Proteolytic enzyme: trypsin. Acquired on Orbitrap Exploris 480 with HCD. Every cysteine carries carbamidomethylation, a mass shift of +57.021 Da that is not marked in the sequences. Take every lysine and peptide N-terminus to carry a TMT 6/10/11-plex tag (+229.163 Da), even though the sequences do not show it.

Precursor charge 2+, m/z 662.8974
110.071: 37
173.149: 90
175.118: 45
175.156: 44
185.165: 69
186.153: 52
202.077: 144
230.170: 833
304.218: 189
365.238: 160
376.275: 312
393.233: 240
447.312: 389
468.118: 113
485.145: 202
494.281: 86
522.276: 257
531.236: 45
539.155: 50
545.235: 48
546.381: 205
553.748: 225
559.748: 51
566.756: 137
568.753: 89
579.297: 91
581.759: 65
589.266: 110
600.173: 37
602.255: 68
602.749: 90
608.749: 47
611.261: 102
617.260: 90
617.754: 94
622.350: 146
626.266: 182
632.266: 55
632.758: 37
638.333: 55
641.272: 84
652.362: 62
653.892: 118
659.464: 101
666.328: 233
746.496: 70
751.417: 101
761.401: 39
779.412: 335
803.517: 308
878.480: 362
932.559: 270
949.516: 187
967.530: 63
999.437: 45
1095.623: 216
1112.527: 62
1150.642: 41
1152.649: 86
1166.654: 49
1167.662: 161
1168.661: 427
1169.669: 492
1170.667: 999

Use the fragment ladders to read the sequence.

The neutral mass calculated from the precursor m/z 662.8974 and charge 2+ is 1323.780 Da.

Reading from the C-terminal end, the y series starts at water plus a proton (19.018):
y1 376.275: +357.257 = K(+229.16)
y2 447.312: +71.037 = A
y3 546.381: +99.069 = V
y4 659.464: +113.083 = L/I
y5 746.496: +87.032 = S
y6 803.517: +57.021 = G
y7 932.559: +129.042 = E
Interval from the last y ion to the full peptide (MH+): 392.23 = Y with the terminal +229.16

In the b series, reading runs from the N-terminus and begins at a proton (1.007):
b1 393.233: +392.226 = Y with the terminal +229.16
b2 522.276: +129.043 = E
b3 579.297: +57.021 = G
b4 666.328: +87.031 = S
b5 779.412: +113.084 = L/I
b6 878.480: +99.068 = V
b7 949.516: +71.036 = A
Delta mass, final b ion to full peptide (MH+ minus water): 357.26 = K(+229.16)

The matched sequence, YEGSLVAK, has a theoretical mass of 1323.780 Da. The ladders do not distinguish L from I.

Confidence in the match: 99%
Interpreted peaks: 376.275 = y1, 447.312 = y2, 546.381 = y3, 659.464 = y4, 746.496 = y5, 803.517 = y6, 932.559 = y7, 393.233 = b1, 522.276 = b2, 579.297 = b3, 666.328 = b4, 779.412 = b5, 878.480 = b6, 949.516 = b7, 761.401 = b5-H2O, 365.238 = a1, 494.281 = a2, 638.333 = a4, 751.417 = a5, 653.892 = p-H2O++, 230.170 = intact tag